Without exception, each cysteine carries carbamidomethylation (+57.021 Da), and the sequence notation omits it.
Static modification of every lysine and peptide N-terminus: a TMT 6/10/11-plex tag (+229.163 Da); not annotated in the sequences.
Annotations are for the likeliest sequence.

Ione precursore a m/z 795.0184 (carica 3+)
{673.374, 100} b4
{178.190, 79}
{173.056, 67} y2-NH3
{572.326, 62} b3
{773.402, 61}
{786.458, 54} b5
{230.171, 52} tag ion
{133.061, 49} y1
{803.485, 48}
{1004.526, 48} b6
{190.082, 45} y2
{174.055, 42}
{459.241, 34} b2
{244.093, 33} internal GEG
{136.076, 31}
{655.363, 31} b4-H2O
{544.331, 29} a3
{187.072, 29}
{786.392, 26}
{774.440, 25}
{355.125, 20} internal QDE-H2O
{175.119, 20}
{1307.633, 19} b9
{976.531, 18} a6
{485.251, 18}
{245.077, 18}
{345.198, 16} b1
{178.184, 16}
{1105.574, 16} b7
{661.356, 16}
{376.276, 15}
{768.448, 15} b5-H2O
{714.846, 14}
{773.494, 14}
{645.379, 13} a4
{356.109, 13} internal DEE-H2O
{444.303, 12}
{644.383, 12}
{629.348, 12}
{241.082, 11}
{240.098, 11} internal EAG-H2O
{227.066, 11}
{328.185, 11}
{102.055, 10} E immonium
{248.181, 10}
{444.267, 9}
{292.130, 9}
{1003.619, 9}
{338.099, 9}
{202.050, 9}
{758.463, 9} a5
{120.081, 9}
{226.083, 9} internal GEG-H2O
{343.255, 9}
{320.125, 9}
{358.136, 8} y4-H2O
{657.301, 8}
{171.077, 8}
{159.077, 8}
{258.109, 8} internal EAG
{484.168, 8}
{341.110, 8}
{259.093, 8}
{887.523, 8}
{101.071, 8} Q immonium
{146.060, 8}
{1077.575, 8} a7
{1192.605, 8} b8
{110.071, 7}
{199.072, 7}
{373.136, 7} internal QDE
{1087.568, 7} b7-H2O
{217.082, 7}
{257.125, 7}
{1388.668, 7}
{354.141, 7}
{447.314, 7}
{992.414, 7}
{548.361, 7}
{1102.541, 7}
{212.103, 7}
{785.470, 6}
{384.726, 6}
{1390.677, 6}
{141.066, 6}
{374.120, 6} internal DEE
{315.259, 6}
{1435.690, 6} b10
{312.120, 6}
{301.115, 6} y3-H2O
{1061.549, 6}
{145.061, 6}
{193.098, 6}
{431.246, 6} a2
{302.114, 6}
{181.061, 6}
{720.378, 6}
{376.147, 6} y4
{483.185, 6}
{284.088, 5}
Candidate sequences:
* DNLTLW[+31.9898]TSDQQDEEAGEGN, probability 90%
Modified residues: dioxidation on W6
Monoisotopic mass: 2382.0298 Da
Precursor error: +1.5 ppm
Bonds covered: 13 of 18
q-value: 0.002
Organism: Homo sapiens
Precursor neutral mass: 2382.033 Da
Order not shown by the fragments: Q11-A15, G16-E17

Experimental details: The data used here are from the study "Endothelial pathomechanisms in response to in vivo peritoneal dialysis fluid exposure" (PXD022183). The sample comes from Homo sapiens. The study examines how exposure to conventional glucose-based peritoneal dialysis fluid changes the proteome of peritoneal vascular endothelium. Omental arterioles were micro-dissected from biopsies of children on peritoneal dialysis and of age-matched controls with normal renal function, then compared by TMT multiplexed proteomics; a parallel in vitro endothelial cell model tested dialysis fluid with and without alanyl-glutamine. Proteins were subjected to digestion with trypsin. Mass spectrometer Q Exactive, fragmentation HCD.